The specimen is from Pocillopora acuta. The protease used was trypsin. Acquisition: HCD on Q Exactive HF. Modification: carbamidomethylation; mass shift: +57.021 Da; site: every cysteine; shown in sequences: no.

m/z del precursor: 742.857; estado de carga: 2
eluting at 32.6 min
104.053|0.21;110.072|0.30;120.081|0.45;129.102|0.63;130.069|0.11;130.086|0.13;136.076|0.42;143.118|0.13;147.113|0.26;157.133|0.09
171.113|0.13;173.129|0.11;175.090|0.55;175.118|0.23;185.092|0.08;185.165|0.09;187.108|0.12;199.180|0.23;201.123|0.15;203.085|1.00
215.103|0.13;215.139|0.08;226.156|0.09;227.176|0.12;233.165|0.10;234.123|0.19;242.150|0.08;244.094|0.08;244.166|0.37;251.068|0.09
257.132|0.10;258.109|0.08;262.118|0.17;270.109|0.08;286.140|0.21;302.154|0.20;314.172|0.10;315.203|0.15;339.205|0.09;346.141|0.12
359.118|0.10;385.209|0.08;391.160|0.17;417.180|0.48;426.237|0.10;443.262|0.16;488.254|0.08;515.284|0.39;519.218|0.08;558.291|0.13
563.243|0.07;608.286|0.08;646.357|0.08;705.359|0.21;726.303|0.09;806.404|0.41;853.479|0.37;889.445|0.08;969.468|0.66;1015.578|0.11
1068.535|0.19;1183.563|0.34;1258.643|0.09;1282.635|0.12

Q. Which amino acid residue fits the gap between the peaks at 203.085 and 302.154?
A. The step is 99.069; valine (V) has residue mass 99.068 and matches it.

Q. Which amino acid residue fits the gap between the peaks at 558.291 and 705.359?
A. The step is 147.068; phenylalanine (F) has residue mass 147.068 and matches it.

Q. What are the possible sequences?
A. MAVDVYTFDQAPK
Conf.: 0.99

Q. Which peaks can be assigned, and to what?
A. imm. M (104.05), imm. F (120.08), y1-H2O (129.10), y1-NH3 (130.09), imm. Y (136.08), internal-AV-CO (143.12), y1 (147.11), internal-AV (171.11), a2 (175.09), internal-VD-CO (187.11), b2 (203.09), internal-VD (215.10), y2-H2O (226.16), internal-DQ (244.09), y2 (244.17), internal-AVD (286.14), b3 (302.15), internal-VDV (314.17), y3 (315.20), internal-AVDV (385.21), internal-FDQ (391.16), b4 (417.18), y4-NH3 (426.24), y4 (443.26), y5 (558.29), y6 (705.36), y7 (806.40), y8 (969.47), y9 (1068.54), y10 (1183.56), y11 (1282.64)

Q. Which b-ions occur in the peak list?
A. b2, b3 and b4.

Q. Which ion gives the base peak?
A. Ion b2 is the peak at m/z 203.085: the first 2 residues (MA), charge 1+.